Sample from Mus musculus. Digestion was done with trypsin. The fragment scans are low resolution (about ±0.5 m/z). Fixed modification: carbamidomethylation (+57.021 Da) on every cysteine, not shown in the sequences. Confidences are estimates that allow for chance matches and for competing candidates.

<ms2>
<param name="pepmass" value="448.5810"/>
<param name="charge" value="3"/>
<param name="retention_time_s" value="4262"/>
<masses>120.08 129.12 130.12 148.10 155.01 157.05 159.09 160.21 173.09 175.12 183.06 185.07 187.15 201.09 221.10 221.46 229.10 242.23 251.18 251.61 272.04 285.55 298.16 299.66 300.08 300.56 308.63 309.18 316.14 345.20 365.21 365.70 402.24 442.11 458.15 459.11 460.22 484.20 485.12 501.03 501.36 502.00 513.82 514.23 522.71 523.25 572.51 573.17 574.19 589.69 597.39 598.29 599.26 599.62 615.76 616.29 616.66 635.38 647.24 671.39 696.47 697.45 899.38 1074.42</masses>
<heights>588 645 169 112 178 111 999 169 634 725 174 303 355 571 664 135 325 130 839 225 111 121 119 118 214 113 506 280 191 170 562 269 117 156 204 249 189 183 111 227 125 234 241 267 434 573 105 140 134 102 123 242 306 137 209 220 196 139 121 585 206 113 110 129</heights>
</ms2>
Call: LKKNMGGLMHSK
Probability correct: 90%
Next best: none close
Modified residues: none; Formula: C57H102N18O15S2; Calculated mass: 1342.7213 Da; Precursor mass error: -0.1 ppm; Share of listed intensity explained: 18%; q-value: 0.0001; Organism: Mus musculus; Order taken from the database: K3-L8, M9-S11
Identified fragments: 129.12 y1-H2O | 242.23 b2 | 251.61 y4(2+) | 308.63 b5(2+) or y5(2+) | 365.21 y7(2+) or b7(2+) | 484.20 b4 or y4-H2O | 597.39 b5-H2O or y5-H2O | 598.29 b5-NH3 or y5-NH3 | 599.26 b11(2+) | 616.29 y11(2+)